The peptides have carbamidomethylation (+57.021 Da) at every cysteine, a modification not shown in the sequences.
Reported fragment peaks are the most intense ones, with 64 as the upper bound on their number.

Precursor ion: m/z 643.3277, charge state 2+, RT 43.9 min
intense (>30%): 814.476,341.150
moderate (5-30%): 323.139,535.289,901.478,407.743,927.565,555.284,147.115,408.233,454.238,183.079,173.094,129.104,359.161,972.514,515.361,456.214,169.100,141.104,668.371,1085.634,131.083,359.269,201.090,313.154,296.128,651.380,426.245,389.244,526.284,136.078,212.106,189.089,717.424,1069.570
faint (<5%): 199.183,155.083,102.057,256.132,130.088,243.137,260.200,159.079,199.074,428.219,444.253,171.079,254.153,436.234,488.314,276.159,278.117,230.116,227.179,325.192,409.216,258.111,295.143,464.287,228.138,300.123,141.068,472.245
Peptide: ESPASYYVLEK
Match confidence: 99%
Monoisotopic mass: 1284.6238 Da
Bonds covered: 8 of 10
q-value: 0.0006
Source protein: Putative hemin transport system permease protein HrtB (RAK27_06175, A0AAW9JSI2)
Protein positions: 49-59
Precursor neutral mass: 1284.641 Da
Residues whose order the peaks leave open: E1-S2, S5-Y6
Annotation: 102.06 is a1, 129.10 is y1-H2O, 130.09 is y1-NH3, 136.08 is Y immonium, 147.12 is y1, 189.09 is a2, 199.07 is b2-H2O, 256.13 is int(SPA), 276.16 is y2, 296.13 is b3-H2O, 389.24 is y3, 488.31 is y4, 526.28 is y9-H2O 2+, 535.29 is y9 2+, 651.38 is y5, 901.48 is y7, 972.51 is y8, 1069.57 is y9

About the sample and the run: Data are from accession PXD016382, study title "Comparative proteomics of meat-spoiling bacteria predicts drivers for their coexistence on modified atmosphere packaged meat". Experimental condition: material: bacterial cells; medium: meat simulation medium; time: exponential growth phase. Protease used: trypsin. Precursors were fragmented using HCD; instrument: Q Exactive HF-X.